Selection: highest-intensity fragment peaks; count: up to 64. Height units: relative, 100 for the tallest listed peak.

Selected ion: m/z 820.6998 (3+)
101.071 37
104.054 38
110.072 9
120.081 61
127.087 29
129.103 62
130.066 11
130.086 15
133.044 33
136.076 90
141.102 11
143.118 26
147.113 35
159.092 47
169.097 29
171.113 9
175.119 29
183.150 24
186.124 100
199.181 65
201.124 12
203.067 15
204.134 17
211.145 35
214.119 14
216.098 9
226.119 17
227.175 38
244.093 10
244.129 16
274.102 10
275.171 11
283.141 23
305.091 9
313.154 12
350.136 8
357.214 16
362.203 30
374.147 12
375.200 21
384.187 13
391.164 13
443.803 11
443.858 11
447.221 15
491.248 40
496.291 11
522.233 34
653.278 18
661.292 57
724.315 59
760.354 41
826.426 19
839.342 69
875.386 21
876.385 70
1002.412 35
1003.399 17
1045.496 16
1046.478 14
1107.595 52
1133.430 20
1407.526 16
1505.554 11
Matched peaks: 136.076 is Imm-Y | 839.342 is y8 | 199.181 is a2 | 129.103 is y1-H2O | 724.315 is y7 | 104.054 is Imm-M | 227.175 is b2 | 101.071 is Imm-Q | 1002.412 is y9 | 147.113 is y1 | 522.233 is y5 | 133.044 is Imm-C(cam) | 362.203 is y4 | 1133.430 is y10 | 653.278 is y6 | 130.086 is y1-NH3 | 384.187 is int(PSQA) | 201.124 is y2-NH3 | 275.171 is y3 | 274.102 is int(SDA) | 216.098 is int(SGA) | 305.091 is int(C[Carbamidomethyl]SG) | 350.136 is int(YDA)
What it could be:
1. LIEESPSQAVSDAMYDAMC[Carbamidomethyl]SGAK [90%]
PTMs: carbamidomethylation on C19; Molecular formula: C101H162N26O39S3; Calculated mass: 2459.0655 Da; Share of listed intensity explained: 42%; Backbone bonds with an ion: 10 of 22; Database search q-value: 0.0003; Source protein: biotin carboxylase (HMPREF9195_00470, A0AA87TFP2); Protein positions: 238-260; Observed mass: 2459.078 Da; Stretches of unproven order: E3-A13, G21-A22

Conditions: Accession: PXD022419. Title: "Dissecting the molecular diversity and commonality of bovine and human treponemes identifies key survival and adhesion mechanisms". The protease used was trypsin. Recorded on Q Exactive.